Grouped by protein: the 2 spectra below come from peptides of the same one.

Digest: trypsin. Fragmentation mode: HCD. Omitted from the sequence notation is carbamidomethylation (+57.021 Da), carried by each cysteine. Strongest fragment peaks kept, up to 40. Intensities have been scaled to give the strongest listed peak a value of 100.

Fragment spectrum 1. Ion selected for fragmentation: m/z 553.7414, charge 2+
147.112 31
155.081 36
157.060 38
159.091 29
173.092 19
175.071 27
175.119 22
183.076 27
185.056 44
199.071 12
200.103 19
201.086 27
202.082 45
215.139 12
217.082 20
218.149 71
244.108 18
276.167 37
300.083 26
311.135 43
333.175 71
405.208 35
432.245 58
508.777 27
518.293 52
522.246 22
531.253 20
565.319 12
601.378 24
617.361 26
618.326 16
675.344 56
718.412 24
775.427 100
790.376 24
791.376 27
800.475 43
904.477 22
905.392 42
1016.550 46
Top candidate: SNDDGWVDAK
Reliability: very high
Interpreted peaks: 147.112 y1, 218.149 y2, 333.175 y3, 432.245 y4, 618.326 y5, 675.344 y6, 790.376 y7, 905.392 y8, 202.082 b2, 185.056 b2-NH3, 300.083 b3-NH3, 159.091 W immonium
Likely co-fragmented peptide: DSEGTVLETR, 2+, precursor 553.77. Ions: 175.119 y1, 276.167 y2, 405.208 y3, 518.293 y4, 617.361 y5, 718.412 y6, 775.427 y7, 904.477 y8

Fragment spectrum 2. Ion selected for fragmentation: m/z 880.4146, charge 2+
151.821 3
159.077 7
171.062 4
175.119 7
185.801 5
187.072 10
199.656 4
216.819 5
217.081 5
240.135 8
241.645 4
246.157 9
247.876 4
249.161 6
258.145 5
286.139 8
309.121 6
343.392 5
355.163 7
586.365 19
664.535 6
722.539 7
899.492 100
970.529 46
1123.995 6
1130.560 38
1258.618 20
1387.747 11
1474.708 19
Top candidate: DAVSEQCAPTDQIVAR
Reliability: very high
Interpreted peaks: 175.119 y1, 246.157 y2, 586.365 y5, 899.492 y8, 970.529 y9, 1130.560 y10, 1258.618 y11, 187.072 b2, 286.139 b3, 355.163 b4-H2O, 159.077 a2, 258.145 a3, 217.081 SE internal

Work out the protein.
Peptidase C1A papain C-terminal domain-containing protein (B9G79_17825, A0A1Z3NCY1, Bdellovibrio bacteriovorus).

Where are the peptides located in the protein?
DAVSEQCAPTDQIVAR (136-151), SNDDGWVDAK (344-353).

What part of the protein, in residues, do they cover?
Sequence coverage: 26/373 residues, 7%.